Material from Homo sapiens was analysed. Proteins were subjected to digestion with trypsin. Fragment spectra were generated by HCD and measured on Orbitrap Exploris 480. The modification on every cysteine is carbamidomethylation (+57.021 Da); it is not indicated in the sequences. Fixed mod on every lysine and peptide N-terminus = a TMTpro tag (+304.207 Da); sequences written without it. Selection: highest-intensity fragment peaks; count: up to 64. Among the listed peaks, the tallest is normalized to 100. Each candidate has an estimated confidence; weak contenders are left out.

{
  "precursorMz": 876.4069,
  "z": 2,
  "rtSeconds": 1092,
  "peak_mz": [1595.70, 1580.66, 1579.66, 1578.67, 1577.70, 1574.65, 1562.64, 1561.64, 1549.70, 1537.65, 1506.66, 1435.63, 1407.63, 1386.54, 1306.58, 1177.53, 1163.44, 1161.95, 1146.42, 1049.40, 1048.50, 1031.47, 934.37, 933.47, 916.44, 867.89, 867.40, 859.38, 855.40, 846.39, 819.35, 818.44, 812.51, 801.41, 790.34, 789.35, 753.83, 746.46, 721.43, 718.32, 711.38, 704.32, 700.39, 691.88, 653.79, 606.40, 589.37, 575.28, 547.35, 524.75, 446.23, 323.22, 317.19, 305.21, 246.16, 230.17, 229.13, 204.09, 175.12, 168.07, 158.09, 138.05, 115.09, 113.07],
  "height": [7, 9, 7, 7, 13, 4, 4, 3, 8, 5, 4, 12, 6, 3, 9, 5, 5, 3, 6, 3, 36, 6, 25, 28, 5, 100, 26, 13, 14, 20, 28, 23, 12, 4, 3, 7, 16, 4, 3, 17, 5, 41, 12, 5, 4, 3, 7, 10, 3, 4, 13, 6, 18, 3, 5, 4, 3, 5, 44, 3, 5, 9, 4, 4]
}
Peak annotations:
- y1 +R, 175.12
- y2 +A, 246.16
- y3 +A, 317.19
- y4 +E, 446.23
- y5 +E, 575.28
- y6 +E, 704.32
- y7 +D, 819.35
- y8 +D, 934.37
- y9 +D, 1049.40
- y10 +N, 1163.44
- b2 +QR, 589.37
- b4 +ND, 818.44
- b5 +D, 933.47
- b6 +D, 1048.50
- b6^2, 524.75
- b7 +E, 1177.53
- b8 +E, 1306.58
- b8^2, 653.79
- b9 +E, 1435.63
- b9^2, 718.32
- b10 +A, 1506.66
- b10^2, 753.83
- b11 +A, 1577.70
- b11^2, 789.35
- y1-NH3, 158.09
- y2-NH3, 229.13
- y10-NH3, 1146.42
- b4-NH3, 801.41
- b5-NH3, 916.44
- b6-NH3, 1031.47
- a9, 1407.63
- a11, 1549.70
- precursor-H2O^2, 867.40
- precursor-NH3^2, 867.89
- intact tag, 305.21
Peptide: QRNDDDEEEAAR
Estimated probability: 99%
Close rivals: none close
Modifications: only the fixed ones
Molecular formula: C62[13C]7H111N21[15N]2O30
Theoretical neutral mass: 1750.8043 Da
Mass error: -2.9 ppm
Intensity explained: 75%
Cleavages seen: 10 of 11
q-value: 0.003
Order taken from the database: Q1-R2